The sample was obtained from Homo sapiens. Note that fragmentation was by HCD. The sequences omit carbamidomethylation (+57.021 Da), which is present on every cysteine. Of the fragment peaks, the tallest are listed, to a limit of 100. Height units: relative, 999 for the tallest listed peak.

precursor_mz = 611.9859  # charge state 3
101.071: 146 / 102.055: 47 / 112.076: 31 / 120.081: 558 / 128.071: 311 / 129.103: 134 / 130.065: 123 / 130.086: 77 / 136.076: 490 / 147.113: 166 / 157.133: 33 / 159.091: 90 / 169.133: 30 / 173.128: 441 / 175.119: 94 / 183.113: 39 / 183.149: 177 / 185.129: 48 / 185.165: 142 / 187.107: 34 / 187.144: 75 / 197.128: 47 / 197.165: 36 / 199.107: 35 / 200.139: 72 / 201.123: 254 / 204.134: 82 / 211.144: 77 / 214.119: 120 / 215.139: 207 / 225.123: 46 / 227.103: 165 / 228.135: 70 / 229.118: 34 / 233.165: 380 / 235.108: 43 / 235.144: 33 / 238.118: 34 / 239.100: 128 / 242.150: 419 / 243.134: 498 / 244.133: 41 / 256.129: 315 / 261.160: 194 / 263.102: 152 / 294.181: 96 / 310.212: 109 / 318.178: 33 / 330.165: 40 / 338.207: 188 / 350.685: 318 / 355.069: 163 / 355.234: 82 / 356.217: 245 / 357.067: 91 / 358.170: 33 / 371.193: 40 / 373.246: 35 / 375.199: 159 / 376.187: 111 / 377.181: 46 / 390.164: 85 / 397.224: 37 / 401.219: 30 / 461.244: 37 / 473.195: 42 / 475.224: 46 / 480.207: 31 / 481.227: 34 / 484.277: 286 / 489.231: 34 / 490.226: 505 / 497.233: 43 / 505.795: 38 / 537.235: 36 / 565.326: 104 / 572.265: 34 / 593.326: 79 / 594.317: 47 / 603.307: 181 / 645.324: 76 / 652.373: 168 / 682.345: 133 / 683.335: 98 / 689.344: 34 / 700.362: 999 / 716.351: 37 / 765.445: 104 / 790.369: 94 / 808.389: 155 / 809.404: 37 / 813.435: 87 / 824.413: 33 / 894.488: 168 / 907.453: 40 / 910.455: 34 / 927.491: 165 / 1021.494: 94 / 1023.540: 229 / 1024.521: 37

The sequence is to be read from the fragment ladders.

A neutral mass of 1832.936 Da follows from the precursor at m/z 611.9859 with charge 3+.

y series, read from the C-terminus, beginning at water plus a proton (19.018):
y1 147.113: +128.095 = K
y2 204.134: +57.021 = G
y3 318.178: +114.044 = N
y4 375.199: +57.021 = G
y5 490.226: +115.027 = possibly D
y6 603.307: +113.081 = L/I
y7 700.362: +97.055 = P
y9 927.491: +227.129 = tentatively A + R, or L/I + N, or Q + V, order unknown
From the end of the y ladder to the whole peptide (MH+): 906.45 = a gap of unknown composition

The b series goes from the N-terminus, and its starting value is a proton (1.007):
b2 261.160: +260.153 = tentatively F + L/I, order unknown
b(n) 645.324: +384.164 = a gap of unknown composition
b(n) 808.389: +163.065 = Y
b(n) 907.453: +99.064 = V
b(n) 1021.494: +114.041 = N

Between the cleavages of b 1021.494 and y 700.362, by the precursor mass: 113.09 = L/I

Combined: [260.153][384.164]YVNLPL[115.027]GNGK. These steps give only the mass of each gap. L stands for leucine or isoleucine, which have the same mass.

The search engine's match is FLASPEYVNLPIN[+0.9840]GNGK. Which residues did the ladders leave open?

260.153 Da is FL, whose residues add up to 260.152.
384.164 Da is ASPE, whose residues add up to 384.164.
115.027 Da is N[+0.9840], whose residues add up to 115.027.
Whole peptide: calculated 1832.931 Da, measured 1832.936.

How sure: 95%
Fragment matches: [(147.113, "y1"), (204.134, "y2"), (318.178, "y3"), (375.199, "y4"), (490.226, "y5"), (603.307, "y6"), (700.362, "y7"), (350.685, "y7(2+)"), (927.491, "y9"), (261.160, "b2"), (645.324, "b6"), (808.389, "b7"), (907.453, "b8"), (1021.494, "b9"), (129.103, "y1-18"), (130.086, "y1-17"), (187.107, "y2-17"), (358.170, "y4-17"), (473.195, "y5-17"), (683.335, "y7-17"), (910.455, "y9-17"), (401.219, "b4-18"), (233.165, "a2"), (238.118, "internal ASP-18"), (256.129, "internal ASP"), (377.181, "internal YVN"), (390.164, "internal PEY"), (489.231, "internal PEYV"), (497.233, "internal PIN[+0.9840]GN"), (102.055, "Imm-E"), (120.081, "Imm-F"), (136.076, "Imm-Y")]